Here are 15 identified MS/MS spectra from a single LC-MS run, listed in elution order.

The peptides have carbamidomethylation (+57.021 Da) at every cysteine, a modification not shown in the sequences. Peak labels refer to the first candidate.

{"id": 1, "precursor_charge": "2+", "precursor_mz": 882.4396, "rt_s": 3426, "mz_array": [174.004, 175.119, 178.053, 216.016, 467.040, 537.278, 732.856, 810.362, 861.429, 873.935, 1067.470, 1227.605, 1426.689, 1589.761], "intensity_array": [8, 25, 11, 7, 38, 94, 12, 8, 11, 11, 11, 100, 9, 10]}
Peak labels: [(175.12, "y1"), (537.28, "y4"), (732.86, "y12++"), (810.36, "y7"), (873.94, "precursor-NH3++"), (1067.47, "y9"), (1227.61, "b11"), (1426.69, "b13"), (1589.76, "b14")]
Possible sequences:
#1 AVEQLREQTGDQAYR | 0.90
Explained intensity: 79%
Backbone bonds with an ion: 6 of 14

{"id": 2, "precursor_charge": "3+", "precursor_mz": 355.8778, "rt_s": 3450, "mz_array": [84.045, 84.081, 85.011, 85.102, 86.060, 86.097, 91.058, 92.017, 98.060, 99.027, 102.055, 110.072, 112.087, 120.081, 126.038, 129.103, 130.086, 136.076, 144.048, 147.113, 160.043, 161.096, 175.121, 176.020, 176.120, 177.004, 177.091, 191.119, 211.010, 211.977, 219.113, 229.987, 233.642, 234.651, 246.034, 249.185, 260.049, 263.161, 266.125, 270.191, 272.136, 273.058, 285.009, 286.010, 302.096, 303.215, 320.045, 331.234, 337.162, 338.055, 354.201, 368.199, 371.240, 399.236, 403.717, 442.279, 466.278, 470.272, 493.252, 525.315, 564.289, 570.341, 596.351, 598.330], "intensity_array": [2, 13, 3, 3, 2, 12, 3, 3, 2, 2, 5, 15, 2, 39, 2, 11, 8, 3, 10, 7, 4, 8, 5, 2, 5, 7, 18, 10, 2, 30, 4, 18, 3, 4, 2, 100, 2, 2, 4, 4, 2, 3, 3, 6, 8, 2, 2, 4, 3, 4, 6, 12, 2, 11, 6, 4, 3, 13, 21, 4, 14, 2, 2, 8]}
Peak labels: [(84.05, "imm(E-H2O)"), (84.08, "imm(K-NH3)"), (86.10, "imm(L/I)"), (102.06, "imm(E)"), (110.07, "imm(H)"), (112.09, "imm(R-NH3)"), (129.10, "y1-H2O"), (130.09, "y1-NH3"), (147.11, "y1"), (191.12, "b3-H2O++"), (234.65, "y4++"), (263.16, "y5++"), (266.13, "int. AGH"), (270.19, "b2"), (331.23, "y3"), (337.16, "int. AAGH"), (368.20, "b7++"), (371.24, "a3"), (399.24, "b3"), (403.72, "b8++"), (442.28, "a4"), (470.27, "b4"), (525.32, "y5"), (596.35, "y6"), (598.33, "b6")]
Possible sequences:
#1 RLEAAGHAIK | 0.99
Explained intensity: 32%
Backbone bonds with an ion: 8 of 9

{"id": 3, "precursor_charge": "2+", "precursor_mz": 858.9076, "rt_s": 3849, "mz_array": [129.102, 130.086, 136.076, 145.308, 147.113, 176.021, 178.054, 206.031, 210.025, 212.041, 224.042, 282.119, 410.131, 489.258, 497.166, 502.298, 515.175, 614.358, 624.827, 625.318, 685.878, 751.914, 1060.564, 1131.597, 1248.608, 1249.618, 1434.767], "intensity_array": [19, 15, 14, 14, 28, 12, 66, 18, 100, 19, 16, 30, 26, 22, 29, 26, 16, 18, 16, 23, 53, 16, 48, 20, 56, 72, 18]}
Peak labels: [(129.10, "y1-H2O"), (130.09, "y1-NH3"), (147.11, "y1"), (410.13, "b5-H2O"), (497.17, "b6-H2O"), (502.30, "y6"), (515.18, "b6"), (1060.56, "y11"), (1131.60, "y12")]
Possible sequences:
#1 [Gln->pyro-Glu]-QGDSGSAADDLSKGGAAVK | 0.90
Explained intensity: 28%
Backbone bonds with an ion: 5 of 18

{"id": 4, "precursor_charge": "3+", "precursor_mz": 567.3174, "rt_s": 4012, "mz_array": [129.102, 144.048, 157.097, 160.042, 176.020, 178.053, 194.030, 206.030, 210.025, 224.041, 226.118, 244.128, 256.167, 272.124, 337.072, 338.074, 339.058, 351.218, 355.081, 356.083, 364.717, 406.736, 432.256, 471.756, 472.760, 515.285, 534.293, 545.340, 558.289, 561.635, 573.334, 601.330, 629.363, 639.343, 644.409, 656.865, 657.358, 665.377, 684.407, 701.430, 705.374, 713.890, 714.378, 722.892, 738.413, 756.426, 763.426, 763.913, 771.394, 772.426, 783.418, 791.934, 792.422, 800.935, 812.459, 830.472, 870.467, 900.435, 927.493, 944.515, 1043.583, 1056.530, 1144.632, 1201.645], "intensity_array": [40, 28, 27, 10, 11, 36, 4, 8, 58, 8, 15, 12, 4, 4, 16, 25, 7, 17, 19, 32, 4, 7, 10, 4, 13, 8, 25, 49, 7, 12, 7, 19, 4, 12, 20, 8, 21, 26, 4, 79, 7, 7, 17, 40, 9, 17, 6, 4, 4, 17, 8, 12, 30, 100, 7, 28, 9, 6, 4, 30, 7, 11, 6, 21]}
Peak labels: [(129.10, "a2"), (157.10, "b2"), (244.13, "int. DK"), (256.17, "b3"), (272.12, "int. GVD"), (351.22, "y6++"), (406.74, "y7-H2O++"), (432.26, "y3"), (472.76, "y8++"), (515.29, "y14+++"), (534.29, "y15+++"), (545.34, "y4"), (561.64, "precursor-NH3+++"), (601.33, "y11++"), (629.36, "a7"), (639.34, "b7-H2O"), (644.41, "y5"), (656.87, "y12-NH3++"), (657.36, "b7"), (665.38, "y12++"), (684.41, "y6-NH3"), (701.43, "y6"), (713.89, "y13-H2O++"), (714.38, "y13-NH3++"), (722.89, "y13++"), (738.41, "b8-H2O"), (756.43, "b8"), (763.43, "y14-H2O++"), (763.91, "y14-NH3++"), (772.43, "y14++"), (791.93, "y15-H2O++"), (792.42, "y15-NH3++"), (800.94, "y15++"), (812.46, "y7-H2O"), (830.47, "y7"), (870.47, "b9"), (927.49, "y8-NH3"), (944.52, "y8"), (1043.58, "y9"), (1056.53, "b11"), (1144.63, "y10"), (1201.65, "y11")]
Possible sequences:
#1 VGVDKGTVNEGVLREK | 0.99
Explained intensity: 71%
Backbone bonds with an ion: 13 of 15

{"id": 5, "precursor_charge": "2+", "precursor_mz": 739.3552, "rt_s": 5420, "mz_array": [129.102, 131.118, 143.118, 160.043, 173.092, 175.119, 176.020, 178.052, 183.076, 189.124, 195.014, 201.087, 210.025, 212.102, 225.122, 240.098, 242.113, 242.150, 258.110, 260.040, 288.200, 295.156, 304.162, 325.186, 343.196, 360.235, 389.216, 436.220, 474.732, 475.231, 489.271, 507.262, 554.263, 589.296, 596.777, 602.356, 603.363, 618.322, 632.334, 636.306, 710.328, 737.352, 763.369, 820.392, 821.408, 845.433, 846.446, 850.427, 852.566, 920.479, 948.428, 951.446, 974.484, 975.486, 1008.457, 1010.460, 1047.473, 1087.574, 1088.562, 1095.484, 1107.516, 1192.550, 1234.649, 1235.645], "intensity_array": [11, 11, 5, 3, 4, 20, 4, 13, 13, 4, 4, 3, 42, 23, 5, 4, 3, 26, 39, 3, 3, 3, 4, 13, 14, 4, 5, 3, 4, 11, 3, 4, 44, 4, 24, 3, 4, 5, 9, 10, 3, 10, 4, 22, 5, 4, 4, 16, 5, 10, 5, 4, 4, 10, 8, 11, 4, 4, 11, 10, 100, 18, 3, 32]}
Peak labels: [(129.10, "y1-H2O"), (173.09, "a2"), (183.08, "b2-H2O"), (201.09, "b2"), (240.10, "b3-H2O"), (242.15, "int. AGL"), (258.11, "b3"), (436.22, "y4"), (507.26, "y5"), (554.26, "y10++"), (636.31, "y6"), (737.35, "y7"), (850.43, "y8"), (1010.46, "y9"), (1107.52, "y10")]
Possible sequences:
#1 EAGLPCLTEASMAK | 0.99
Explained intensity: 41%
Backbone bonds with an ion: 9 of 13
Probable second peptide in the scan: GDLPSGMGMASGELR, 2+, precursor 739.34. Ions: y1 175.12, y6 632.33, y9 951.45, y10 1008.46, y12 1192.55

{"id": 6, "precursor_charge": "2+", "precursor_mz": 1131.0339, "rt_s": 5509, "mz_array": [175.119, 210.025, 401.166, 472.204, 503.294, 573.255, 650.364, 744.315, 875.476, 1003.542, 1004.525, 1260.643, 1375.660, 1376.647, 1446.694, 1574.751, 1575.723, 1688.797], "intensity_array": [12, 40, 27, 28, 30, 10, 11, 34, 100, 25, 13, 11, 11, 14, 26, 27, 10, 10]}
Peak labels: [(175.12, "y1"), (401.17, "b3"), (472.20, "b4"), (503.29, "y4"), (573.26, "b5"), (650.36, "y5"), (744.32, "b7"), (875.48, "y7"), (1003.54, "y8"), (1260.64, "y10"), (1375.66, "y11"), (1446.69, "y12"), (1574.75, "y14"), (1688.80, "y15")]
Possible sequences:
#1 [Acetyl]-TEQATNGAADEQQPQFSLQR | 0.90
Explained intensity: 82%
Backbone bonds with an ion: 13 of 19

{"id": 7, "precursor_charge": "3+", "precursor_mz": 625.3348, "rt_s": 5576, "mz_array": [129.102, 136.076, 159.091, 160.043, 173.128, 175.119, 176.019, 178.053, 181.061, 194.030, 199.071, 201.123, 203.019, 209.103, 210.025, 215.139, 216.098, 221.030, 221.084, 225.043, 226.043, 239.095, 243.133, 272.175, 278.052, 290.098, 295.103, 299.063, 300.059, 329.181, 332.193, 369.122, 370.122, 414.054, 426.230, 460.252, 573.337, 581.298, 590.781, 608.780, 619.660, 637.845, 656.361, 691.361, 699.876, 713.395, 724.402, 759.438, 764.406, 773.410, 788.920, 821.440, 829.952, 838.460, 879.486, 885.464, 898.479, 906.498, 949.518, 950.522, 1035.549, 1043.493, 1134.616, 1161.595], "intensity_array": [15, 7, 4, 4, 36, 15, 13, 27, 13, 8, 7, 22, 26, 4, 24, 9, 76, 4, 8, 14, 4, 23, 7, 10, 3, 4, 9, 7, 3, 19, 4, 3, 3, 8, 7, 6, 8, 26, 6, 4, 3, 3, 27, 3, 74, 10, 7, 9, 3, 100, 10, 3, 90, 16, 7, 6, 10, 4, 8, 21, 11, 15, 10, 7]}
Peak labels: [(175.12, "y1"), (199.07, "b2-NH3"), (215.14, "int. LE-CO"), (216.10, "b2"), (243.13, "int. LE"), (329.18, "b3"), (581.30, "b12++"), (619.66, "precursor-NH3+++"), (656.36, "y13++"), (691.36, "y14-NH3++"), (699.88, "y14++"), (713.40, "y6"), (764.41, "y15-H2O++"), (773.41, "y15++"), (821.44, "y16-NH3++"), (829.95, "y16++"), (885.46, "y17-NH3++"), (1161.60, "b12")]
Possible sequences:
#1 SQLFSGGSAGRLPLEQAR | 0.90
Explained intensity: 51%
Backbone bonds with an ion: 6 of 17

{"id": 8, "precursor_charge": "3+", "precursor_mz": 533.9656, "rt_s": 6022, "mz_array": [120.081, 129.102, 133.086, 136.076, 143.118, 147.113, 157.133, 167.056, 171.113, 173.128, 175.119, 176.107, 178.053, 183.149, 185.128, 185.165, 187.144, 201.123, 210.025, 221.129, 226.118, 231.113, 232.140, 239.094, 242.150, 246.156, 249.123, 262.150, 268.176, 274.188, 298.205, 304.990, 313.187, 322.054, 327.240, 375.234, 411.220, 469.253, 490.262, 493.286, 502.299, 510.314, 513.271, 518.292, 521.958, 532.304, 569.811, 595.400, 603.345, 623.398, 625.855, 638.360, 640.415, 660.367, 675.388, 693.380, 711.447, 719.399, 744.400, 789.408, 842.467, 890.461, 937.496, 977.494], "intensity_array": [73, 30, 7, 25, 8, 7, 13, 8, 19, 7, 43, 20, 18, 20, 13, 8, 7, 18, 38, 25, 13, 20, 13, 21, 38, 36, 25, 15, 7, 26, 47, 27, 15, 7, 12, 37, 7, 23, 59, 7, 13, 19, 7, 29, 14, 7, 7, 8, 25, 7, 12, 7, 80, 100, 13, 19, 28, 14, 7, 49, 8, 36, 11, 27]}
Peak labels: [(175.12, "y1"), (262.15, "y2"), (268.18, "b2-NH3"), (375.23, "y3"), (490.26, "y4"), (493.29, "b4-NH3"), (510.31, "b4"), (595.40, "a5"), (603.35, "y5"), (623.40, "b5"), (660.37, "y6"), (789.41, "y7"), (890.46, "y8"), (977.49, "y9")]
Possible sequences:
#1 KRPQISTEGLDISR | 0.99
Explained intensity: 31%
Backbone bonds with an ion: 10 of 13

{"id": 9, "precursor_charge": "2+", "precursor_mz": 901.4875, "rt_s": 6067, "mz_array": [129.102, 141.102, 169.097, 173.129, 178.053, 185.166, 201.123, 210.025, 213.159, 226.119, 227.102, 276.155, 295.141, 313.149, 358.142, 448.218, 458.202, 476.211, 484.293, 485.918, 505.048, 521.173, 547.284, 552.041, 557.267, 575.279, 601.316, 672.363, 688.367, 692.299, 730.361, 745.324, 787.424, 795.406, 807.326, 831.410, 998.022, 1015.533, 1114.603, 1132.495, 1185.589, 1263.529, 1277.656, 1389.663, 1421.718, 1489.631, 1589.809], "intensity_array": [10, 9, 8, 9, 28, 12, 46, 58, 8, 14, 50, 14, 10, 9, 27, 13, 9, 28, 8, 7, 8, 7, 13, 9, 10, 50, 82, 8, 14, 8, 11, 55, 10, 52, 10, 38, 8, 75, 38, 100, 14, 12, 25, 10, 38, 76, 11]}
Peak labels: [(129.10, "y1-H2O"), (185.17, "a2"), (213.16, "b2"), (226.12, "int. PAG"), (276.16, "y2"), (313.15, "int. PAGS"), (476.21, "int. PAGSY"), (575.28, "int. PAGSYV"), (601.32, "y5"), (688.37, "b7"), (730.36, "y6"), (787.42, "b8"), (795.41, "y15++"), (831.41, "y7"), (1015.53, "y9"), (1114.60, "y10"), (1277.66, "y11"), (1421.72, "y13"), (1589.81, "y15")]
Possible sequences:
#1 VLPAGSYVIATEPLDEK | 0.99
Explained intensity: 46%
Backbone bonds with an ion: 9 of 16

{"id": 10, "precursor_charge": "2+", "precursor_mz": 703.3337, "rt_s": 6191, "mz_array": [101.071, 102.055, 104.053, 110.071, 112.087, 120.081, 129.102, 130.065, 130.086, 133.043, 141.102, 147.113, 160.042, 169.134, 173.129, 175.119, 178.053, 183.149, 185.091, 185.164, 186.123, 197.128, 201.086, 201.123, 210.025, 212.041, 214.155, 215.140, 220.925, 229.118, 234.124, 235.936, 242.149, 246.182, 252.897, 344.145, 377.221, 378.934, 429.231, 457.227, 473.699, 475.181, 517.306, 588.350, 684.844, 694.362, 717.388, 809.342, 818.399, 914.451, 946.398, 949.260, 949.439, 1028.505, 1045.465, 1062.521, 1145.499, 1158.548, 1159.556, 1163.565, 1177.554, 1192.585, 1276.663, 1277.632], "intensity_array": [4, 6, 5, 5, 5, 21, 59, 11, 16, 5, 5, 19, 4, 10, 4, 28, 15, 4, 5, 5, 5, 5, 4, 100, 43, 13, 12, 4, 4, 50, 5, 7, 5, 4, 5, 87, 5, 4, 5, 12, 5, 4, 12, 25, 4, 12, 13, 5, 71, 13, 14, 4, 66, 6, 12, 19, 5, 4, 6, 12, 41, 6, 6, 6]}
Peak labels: [(101.07, "imm(Q)"), (104.05, "imm(M)"), (112.09, "imm(R-NH3)"), (175.12, "y1"), (197.13, "int. TL-H2O"), (201.12, "a2"), (214.16, "int. LQ-CO"), (215.14, "int. TL"), (229.12, "b2"), (242.15, "int. LQ"), (344.15, "b3"), (429.23, "a4"), (457.23, "b4"), (517.31, "y4"), (588.35, "y5"), (818.40, "y7"), (949.44, "y8"), (1062.52, "y9"), (1159.56, "y10-H2O"), (1177.55, "y10")]
Possible sequences:
#1 DIDLMDDATLQR | 0.99
Explained intensity: 57%
Backbone bonds with an ion: 7 of 11

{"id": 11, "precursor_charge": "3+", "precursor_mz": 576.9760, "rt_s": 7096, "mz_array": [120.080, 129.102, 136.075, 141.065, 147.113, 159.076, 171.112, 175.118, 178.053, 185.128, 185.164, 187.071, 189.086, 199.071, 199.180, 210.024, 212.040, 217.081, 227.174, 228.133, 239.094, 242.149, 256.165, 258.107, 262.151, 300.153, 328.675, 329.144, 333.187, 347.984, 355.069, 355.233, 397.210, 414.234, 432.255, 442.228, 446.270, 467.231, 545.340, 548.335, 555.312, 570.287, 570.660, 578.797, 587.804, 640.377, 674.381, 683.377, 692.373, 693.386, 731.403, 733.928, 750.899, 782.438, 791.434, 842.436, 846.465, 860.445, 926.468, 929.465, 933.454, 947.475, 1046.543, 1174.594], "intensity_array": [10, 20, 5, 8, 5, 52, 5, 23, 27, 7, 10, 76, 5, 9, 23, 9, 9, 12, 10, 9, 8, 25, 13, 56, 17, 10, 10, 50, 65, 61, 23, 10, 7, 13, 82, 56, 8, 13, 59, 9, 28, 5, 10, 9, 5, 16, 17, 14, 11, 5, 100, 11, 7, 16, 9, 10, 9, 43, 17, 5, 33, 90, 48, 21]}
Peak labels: [(159.08, "a2"), (171.11, "int. VA"), (175.12, "y1"), (185.13, "int. AL"), (187.07, "b2"), (189.09, "int. SE-CO"), (199.07, "int. SE-H2O"), (199.18, "int. LL-CO"), (217.08, "int. SE"), (227.17, "int. LL"), (228.13, "int. QV"), (242.15, "int. LQ"), (256.17, "int. AAL"), (258.11, "b3"), (262.15, "y2"), (300.15, "int. GEL"), (329.14, "b4"), (333.19, "y3"), (355.23, "int. LLQ"), (414.23, "a5"), (432.26, "y4"), (442.23, "b5"), (545.34, "y5"), (555.31, "b6"), (578.80, "y11-H2O++"), (587.80, "y11++"), (674.38, "y6"), (692.37, "y13-NH3++"), (731.40, "y7"), (782.44, "b8"), (842.44, "y8-H2O"), (860.45, "y8"), (929.47, "y9-H2O"), (947.48, "y9"), (1046.54, "y10"), (1174.59, "y11")]
Possible sequences:
#1 DAAALLQVSEGELVASR | 0.99
Explained intensity: 74%
Backbone bonds with an ion: 15 of 16

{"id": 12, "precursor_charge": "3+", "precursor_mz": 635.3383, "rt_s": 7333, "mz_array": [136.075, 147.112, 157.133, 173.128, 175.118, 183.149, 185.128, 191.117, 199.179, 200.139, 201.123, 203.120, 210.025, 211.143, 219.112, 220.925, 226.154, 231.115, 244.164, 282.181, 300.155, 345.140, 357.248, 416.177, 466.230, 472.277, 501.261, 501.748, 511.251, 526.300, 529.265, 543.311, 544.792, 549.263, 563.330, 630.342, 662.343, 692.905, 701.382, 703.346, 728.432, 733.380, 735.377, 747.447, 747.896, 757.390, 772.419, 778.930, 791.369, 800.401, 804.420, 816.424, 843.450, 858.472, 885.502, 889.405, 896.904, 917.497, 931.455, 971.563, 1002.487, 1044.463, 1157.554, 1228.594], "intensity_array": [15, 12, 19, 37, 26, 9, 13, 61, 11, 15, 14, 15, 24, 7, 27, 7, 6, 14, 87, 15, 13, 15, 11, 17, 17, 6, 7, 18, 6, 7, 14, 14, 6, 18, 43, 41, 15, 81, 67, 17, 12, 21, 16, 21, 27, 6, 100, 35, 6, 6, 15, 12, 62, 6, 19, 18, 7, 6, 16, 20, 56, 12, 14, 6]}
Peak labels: [(175.12, "y1"), (191.12, "a2"), (219.11, "b2"), (563.33, "y5"), (662.34, "b13-H2O++"), (692.91, "y13++"), (735.38, "b15++"), (747.45, "y7"), (778.93, "y15++"), (843.45, "y16++"), (1044.46, "b10"), (1157.55, "b11")]
Possible sequences:
#1 AFEGDPERAALLAGAFIR | 0.90
Explained intensity: 30%
Backbone bonds with an ion: 8 of 17

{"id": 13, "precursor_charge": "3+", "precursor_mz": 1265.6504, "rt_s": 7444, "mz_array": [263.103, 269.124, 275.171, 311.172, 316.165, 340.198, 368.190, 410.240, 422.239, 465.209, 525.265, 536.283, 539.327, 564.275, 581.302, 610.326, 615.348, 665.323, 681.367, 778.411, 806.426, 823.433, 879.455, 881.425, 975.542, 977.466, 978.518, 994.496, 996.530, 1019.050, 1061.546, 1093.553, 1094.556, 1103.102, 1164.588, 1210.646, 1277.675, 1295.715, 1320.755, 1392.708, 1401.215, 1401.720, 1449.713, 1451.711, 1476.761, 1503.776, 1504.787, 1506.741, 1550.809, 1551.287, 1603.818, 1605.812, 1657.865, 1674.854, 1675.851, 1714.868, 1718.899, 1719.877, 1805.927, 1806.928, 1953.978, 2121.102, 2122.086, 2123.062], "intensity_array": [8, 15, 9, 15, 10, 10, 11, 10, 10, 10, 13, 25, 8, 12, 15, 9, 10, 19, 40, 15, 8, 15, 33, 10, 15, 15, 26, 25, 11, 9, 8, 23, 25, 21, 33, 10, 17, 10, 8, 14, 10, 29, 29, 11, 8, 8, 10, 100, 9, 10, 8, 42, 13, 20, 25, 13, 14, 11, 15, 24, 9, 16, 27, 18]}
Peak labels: [(269.12, "b3"), (275.17, "y3"), (311.17, "int. NPV"), (316.17, "int. PAF"), (340.20, "a4"), (368.19, "b4"), (410.24, "int. PVNV"), (422.24, "y4"), (465.21, "b5-NH3"), (525.27, "int. PVNVD"), (536.28, "y5"), (564.28, "b6-NH3"), (581.30, "b6"), (610.33, "int. PQKGAQ"), (615.35, "int. PAFSLV"), (665.32, "y6"), (778.41, "y7"), (879.46, "y8"), (977.47, "b10-NH3"), (978.52, "y9"), (994.50, "b10"), (1093.55, "y10"), (1094.56, "y10 M+1"), (1164.59, "y11"), (1277.68, "y12"), (1392.71, "y13"), (1401.22, "y28++"), (1401.72, "y28++ M+1"), (1449.71, "y14"), (1506.74, "y15"), (1603.82, "b16"), (1605.81, "y16"), (1674.85, "b17"), (1675.85, "b17 M+1"), (1718.90, "y17"), (1805.93, "y18"), (1806.93, "y18 M+1"), (2121.10, "y21")]
Possible sequences:
#1 GNPVNVDGQLPQKGAQAPAFSLVGGDLADVTLENFAGK | 0.99
Explained intensity: 70%
Backbone bonds with an ion: 22 of 37

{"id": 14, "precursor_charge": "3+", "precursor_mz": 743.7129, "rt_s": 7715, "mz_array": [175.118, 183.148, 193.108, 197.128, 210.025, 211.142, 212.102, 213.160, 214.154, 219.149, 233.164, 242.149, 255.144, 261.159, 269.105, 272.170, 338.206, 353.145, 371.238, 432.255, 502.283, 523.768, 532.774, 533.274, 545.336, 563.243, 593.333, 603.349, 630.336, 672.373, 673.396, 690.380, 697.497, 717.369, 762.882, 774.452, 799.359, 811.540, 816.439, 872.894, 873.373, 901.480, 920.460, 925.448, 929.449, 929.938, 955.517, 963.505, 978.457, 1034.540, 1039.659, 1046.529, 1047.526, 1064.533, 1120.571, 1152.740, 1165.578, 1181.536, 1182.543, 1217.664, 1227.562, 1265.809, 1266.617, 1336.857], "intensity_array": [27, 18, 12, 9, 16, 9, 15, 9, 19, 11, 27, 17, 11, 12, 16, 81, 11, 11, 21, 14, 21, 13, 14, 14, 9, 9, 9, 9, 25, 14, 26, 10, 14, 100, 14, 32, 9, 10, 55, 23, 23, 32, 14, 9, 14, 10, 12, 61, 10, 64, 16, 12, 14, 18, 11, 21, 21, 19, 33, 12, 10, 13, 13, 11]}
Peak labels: [(175.12, "y1"), (197.13, "int. VP"), (212.10, "int. PN"), (214.15, "a2"), (242.15, "b2"), (255.14, "y2-NH3"), (272.17, "y2"), (338.21, "b3-NH3"), (371.24, "y3"), (502.28, "y4"), (603.35, "b5"), (630.34, "y5"), (672.37, "b6-H2O"), (690.38, "b6"), (717.37, "y6"), (816.44, "y7"), (901.48, "b8"), (963.51, "y8"), (1034.54, "y9"), (1046.53, "b9-H2O"), (1047.53, "b9-H2O M+1"), (1064.53, "b9"), (1165.58, "y10"), (1266.62, "b11")]
Possible sequences:
#1 QILFTSPNYMAFVSQMVPR | 0.99
Explained intensity: 54%
Backbone bonds with an ion: 14 of 18
Probable second peptide in the scan: LFQDYDLALLEVNPLVIKK, 3+, precursor 744.43. Ions: b2 261.16, y6 697.50, y7 811.54, y11 1265.81, y12 1336.86

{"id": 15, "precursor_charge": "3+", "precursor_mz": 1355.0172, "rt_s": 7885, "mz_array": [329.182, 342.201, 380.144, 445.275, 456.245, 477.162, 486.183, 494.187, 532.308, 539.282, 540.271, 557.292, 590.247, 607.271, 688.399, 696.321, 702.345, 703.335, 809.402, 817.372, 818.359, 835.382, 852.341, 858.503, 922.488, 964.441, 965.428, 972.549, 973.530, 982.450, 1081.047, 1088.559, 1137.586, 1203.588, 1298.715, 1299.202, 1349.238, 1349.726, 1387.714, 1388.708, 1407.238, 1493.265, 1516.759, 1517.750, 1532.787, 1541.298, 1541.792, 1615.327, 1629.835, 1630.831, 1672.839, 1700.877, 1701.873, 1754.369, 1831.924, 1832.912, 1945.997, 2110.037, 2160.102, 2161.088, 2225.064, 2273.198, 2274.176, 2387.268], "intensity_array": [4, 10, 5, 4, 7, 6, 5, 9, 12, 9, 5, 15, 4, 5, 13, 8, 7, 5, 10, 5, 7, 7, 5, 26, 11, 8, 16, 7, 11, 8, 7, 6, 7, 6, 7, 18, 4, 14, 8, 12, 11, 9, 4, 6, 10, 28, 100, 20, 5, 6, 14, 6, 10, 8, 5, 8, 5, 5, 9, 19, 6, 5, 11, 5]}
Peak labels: [(329.18, "int. LNT"), (342.20, "b3"), (380.14, "int. TYD"), (445.28, "y4"), (456.25, "b4"), (486.18, "int. PGDDT"), (494.19, "int. NTYD"), (532.31, "y5"), (539.28, "b5-H2O"), (540.27, "b5-NH3"), (557.29, "b5"), (688.40, "y7"), (702.35, "b6-H2O"), (703.34, "b6-NH3"), (817.37, "b7-H2O"), (818.36, "b7-NH3"), (835.38, "b7"), (858.50, "y9"), (964.44, "b8-H2O"), (965.43, "b8-NH3"), (972.55, "y10"), (982.45, "b8"), (1298.72, "y26++"), (1349.24, "y27++"), (1387.71, "y14"), (1388.71, "y14 M+1"), (1516.76, "y15"), (1517.75, "y15 M+1"), (1532.79, "y31-NH3++"), (1541.30, "y31++"), (1629.84, "y16"), (1630.83, "y16 M+1"), (1700.88, "y17"), (1701.87, "y17 M+1"), (1831.92, "y18"), (1832.91, "y18 M+1"), (2160.10, "y22"), (2161.09, "y22 M+1"), (2273.20, "y23")]
Possible sequences:
#1 DLLNTYDFPGDDTPIIIGSALMALEGKDDNGIGVSAVQK | 0.99
Explained intensity: 52%
Backbone bonds with an ion: 19 of 38

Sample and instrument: The sample was prepared from Pseudomonas aeruginosa PAO1. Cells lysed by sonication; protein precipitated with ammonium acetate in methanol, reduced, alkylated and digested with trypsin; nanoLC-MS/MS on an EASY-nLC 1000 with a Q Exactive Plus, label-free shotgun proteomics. Sample details: strain: PAO1; material: cell lysate; medium: iron-starvation medium. Digested with trypsin.